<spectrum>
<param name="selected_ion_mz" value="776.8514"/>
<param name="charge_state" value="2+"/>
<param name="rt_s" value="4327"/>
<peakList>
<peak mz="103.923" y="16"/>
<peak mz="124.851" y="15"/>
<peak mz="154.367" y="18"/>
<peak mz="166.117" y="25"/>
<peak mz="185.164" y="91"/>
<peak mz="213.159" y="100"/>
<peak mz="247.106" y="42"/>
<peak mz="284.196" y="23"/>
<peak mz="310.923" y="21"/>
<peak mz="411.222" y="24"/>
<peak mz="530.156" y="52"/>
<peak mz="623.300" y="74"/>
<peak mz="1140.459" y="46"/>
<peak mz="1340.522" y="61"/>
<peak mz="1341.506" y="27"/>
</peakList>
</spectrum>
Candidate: VLAEDC[Carbamidomethyl]NQPDYTK 0.90
Elemental formula: C65H101N17O25S | Share of listed intensity explained: 56% | Cleavages seen: 5 of 12 | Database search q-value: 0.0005 | Observed mass: 1551.688 Da | Peptide ends: one end was not made by the enzyme | Stretches of unproven order: V1-L2, D5-Q8, P9-D10, Y11-K13
Peaks accounted for:
mz,ion
213.159,b2
185.164,a2
623.300,y5
1140.459,y9
411.222,y3
284.196,b3

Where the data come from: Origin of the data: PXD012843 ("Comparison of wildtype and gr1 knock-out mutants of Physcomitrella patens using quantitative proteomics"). The analysed material came from Physcomitrium patens. The study asks how loss of the plastid/mitochondrial glutathione reductase GR1 affects the moss proteome and redox balance. Wild-type background (redox sensor line) and gr1 knockout protonema were metabolically labelled with 15N and mixed, under low light or after 1 h of high light, with one label swap per light condition. Proteins were subjected to digestion with trypsin. MS2 spectra: HCD, acquired on Q Exactive.